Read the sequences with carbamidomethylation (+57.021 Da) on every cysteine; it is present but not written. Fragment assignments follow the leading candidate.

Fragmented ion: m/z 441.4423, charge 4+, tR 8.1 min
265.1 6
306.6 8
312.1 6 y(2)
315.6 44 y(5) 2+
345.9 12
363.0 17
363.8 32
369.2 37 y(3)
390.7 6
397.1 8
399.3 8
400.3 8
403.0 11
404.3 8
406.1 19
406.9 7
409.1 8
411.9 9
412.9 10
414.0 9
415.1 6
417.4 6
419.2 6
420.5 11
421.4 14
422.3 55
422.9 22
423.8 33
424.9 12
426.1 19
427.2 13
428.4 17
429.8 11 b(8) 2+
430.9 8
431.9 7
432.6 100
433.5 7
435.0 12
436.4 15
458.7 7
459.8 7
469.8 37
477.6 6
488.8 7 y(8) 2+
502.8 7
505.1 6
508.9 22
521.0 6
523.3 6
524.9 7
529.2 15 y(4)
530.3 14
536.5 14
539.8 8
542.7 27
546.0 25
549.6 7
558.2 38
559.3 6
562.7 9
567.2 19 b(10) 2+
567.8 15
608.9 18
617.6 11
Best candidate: HTGEKPHACDTCGHR
Confidence: 0.99
Other contenders: none
PTMs: only the fixed ones; Calculated mass: 1761.7424 Da; Mass error: -1.3 ppm; Bond coverage: 6 of 14; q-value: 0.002; Termini: one end was not made by the enzyme; Order not fixed by the main ion series: H1-H7, C9-D10, H14-R15

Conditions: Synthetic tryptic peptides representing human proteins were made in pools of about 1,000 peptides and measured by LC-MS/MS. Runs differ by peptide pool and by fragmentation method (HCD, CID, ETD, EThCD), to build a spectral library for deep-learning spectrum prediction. Conditions of this sample: run type: standard; material: synthetic tryptic peptide pool. Note that the data were acquired on Orbitrap Fusion ETD with CID fragmentation. Fragment m/z values are accurate only to about 0.5. Source: synthetic peptides.